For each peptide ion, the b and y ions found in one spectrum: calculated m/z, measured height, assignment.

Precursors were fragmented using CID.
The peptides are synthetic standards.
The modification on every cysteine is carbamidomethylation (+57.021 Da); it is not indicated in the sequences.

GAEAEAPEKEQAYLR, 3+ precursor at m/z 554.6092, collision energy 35
602.820 = 100.0 "y10^2"
567.301 = 78.5 "y9^2"
667.341 = 75.0 "y11^2"
702.859 = 73.1 "y12^2"
767.381 = 39.2 "y13^2"
529.225 = 30.1 "b6"
606.281 = 23.3 "b12^2"
522.303 = 20.5 "y4"
451.266 = 17.3 "y3"
458.188 = 17.1 "b5"
506.733 = 12.0 "b10^2"
570.762 = 11.4 "b11^2"
329.146 = 9.9 "b4"
650.362 = 7.8 "y5"
258.108 = 5.7 "b3"
518.775 = 4.9 "y8^2"
454.253 = 4.0 "y7^2"
687.812 = 3.8 "b13^2"
744.354 = 2.9 "b14^2"
325.685 = 2.6 "y5^2"
288.203 = 2.5 "y2"
1012.458 = 2.3 "b10"
779.405 = 2.2 "y6"
755.321 = 1.8 "b8"
883.416 = 1.7 "b9"
442.211 = 1.3 "b9^2"
907.500 = 1.1 "y7"
175.119 = 0.9 "y1"
626.278 = 0.9 "b7"
390.206 = 0.7 "y6^2"
261.655 = 0.5 "y4^2"
226.137 = 0.5 "y3^2"
1140.517 = 0.1 "b11"
1211.554 = 0.1 "b12"
1036.542 = 0.1 "y8"
802.899 = 0.1 "y14^2"
1133.595 = 0.1 "y9"

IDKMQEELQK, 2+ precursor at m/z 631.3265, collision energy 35
517.271 = 100.0 "y8^2"
517.298 = 100.0 "y4"
905.440 = 74.3 "y7"
574.784 = 48.3 "y9^2"
774.399 = 39.4 "y6"
646.341 = 23.7 "y5"
488.254 = 20.8 "b4"
1115.540 = 18.7 "b9"
745.355 = 18.0 "b6"
388.255 = 13.9 "y3"
987.482 = 12.5 "b8"
616.312 = 12.0 "b5"
874.398 = 11.9 "b7"
357.213 = 8.0 "b3"
1033.535 = 7.2 "y8"
275.171 = 4.1 "y2"
1148.562 = 2.3 "y9"
558.274 = 1.9 "b9^2"
229.118 = 1.7 "b2"
494.244 = 0.9 "b8^2"
387.703 = 0.7 "y6^2"
453.223 = 0.6 "y7^2"
373.181 = 0.6 "b6^2"

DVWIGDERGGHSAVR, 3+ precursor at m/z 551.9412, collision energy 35
720.361 = 100.0 "y13^2"
570.779 = 88.4 "y11^2"
571.287 = 88.4 "b5"
627.321 = 34.0 "y12^2"
542.268 = 23.9 "y10^2"
484.755 = 19.2 "y9^2"
401.182 = 17.3 "b3"
543.254 = 15.3 "b10^2"
514.266 = 9.8 "b4"
486.233 = 5.8 "b8^2"
215.103 = 4.4 "b2"
432.257 = 3.0 "y4"
420.233 = 2.9 "y8^2"
690.818 = 2.1 "b13^2"
683.358 = 1.7 "y7"
342.183 = 1.6 "y7^2"
769.895 = 1.4 "y14^2"
569.315 = 1.1 "y5"
611.784 = 1.0 "b11^2"
686.314 = 1.0 "b6"
626.337 = 1.0 "y6"
175.119 = 0.9 "y1"
815.357 = 0.6 "b7"
285.161 = 0.6 "y5^2"
173.116 = 0.5 "y3^2"
274.187 = 0.4 "y2"
345.224 = 0.3 "y3"
839.459 = 0.3 "y8"
971.458 = 0.2 "b8"
1028.480 = 0.1 "b9"